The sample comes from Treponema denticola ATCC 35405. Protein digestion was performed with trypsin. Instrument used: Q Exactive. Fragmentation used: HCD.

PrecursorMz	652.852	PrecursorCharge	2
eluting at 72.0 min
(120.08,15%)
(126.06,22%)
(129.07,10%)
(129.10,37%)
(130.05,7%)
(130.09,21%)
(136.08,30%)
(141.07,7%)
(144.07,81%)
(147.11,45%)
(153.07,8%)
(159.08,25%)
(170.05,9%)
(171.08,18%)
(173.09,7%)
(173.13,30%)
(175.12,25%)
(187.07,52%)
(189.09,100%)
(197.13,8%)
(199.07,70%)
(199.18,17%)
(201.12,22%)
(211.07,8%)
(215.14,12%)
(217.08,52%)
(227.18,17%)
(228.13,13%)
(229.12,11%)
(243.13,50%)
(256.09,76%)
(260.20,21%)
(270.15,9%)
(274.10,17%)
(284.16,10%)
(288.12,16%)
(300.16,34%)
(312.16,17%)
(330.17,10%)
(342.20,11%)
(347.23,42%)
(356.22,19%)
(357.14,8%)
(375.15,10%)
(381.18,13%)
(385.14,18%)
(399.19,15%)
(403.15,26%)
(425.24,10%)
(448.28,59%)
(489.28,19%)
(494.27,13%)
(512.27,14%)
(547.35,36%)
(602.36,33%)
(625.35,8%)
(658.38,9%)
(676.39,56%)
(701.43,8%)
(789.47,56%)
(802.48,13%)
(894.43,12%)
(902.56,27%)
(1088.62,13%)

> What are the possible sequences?
DTGELLEVTSIK
Posterior probability: 0.99

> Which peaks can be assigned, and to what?
  129.10 y1-H2O
  130.09 y1-NH3
  141.07 int. TG-H2O
  147.11 y1
  159.08 int. TG
  173.13 int. VT-CO
  187.07 int. GE
  189.09 a2
  199.07 b2-H2O
  199.18 int. LL-CO
  201.12 int. VT
  215.14 int. EL-CO
  217.08 b2
  227.18 int. LL
  229.12 int. EV
  243.13 int. EL
  256.09 b3-H2O
  260.20 y2
  274.10 b3
  288.12 int. TGE
  300.16 int. GEL
  312.16 int. EVT-H2O
  330.17 int. EVT
  342.20 int. LEV
  347.23 y3
  356.22 int. ELL
  375.15 a4
  385.14 b4-H2O
  403.15 b4
  448.28 y4
  547.35 y5
  658.38 y6-H2O
  676.39 y6
  789.47 y7
  902.56 y8
  1088.62 y10
Another precursor seems to contribute: AEIAHSVGEMETVINLSR (3+), giving y1 175.12, y4 489.28, y5 602.36, y6 701.43, y7 802.48, b9 894.43